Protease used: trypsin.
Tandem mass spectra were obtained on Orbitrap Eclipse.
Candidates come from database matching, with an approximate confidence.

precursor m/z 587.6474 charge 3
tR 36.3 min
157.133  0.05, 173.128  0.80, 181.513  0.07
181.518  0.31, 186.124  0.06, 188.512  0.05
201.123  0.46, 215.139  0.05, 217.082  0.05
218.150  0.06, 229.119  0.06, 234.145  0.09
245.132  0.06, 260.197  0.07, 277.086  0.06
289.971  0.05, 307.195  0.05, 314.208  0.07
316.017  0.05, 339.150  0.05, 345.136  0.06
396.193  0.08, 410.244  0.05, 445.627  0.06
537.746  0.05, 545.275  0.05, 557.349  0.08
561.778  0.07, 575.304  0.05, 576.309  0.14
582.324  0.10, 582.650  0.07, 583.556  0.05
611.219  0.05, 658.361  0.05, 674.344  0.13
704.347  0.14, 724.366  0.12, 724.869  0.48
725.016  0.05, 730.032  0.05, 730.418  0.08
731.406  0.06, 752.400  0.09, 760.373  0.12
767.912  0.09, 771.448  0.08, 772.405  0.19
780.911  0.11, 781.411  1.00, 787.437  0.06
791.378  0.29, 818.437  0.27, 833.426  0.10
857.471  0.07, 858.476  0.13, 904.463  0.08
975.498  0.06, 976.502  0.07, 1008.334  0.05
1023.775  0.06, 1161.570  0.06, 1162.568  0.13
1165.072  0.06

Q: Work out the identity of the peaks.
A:
218.15 y2 +AK
575.30 y5 +DEL
704.35 y6 +E
791.38 y7 +S
396.19 y7 2+
904.46 y8 +L
975.50 y9 +A
1161.57 y11 +GE
724.37 y14 2+ +TGK
780.91 y15 2+ +L
201.12 b2 +SL
314.21 b3 +L
857.47 b9
173.13 a2
976.50 y9 isotope

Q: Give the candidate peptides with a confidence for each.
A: SLLTGKGEALSEDELAK - 0.99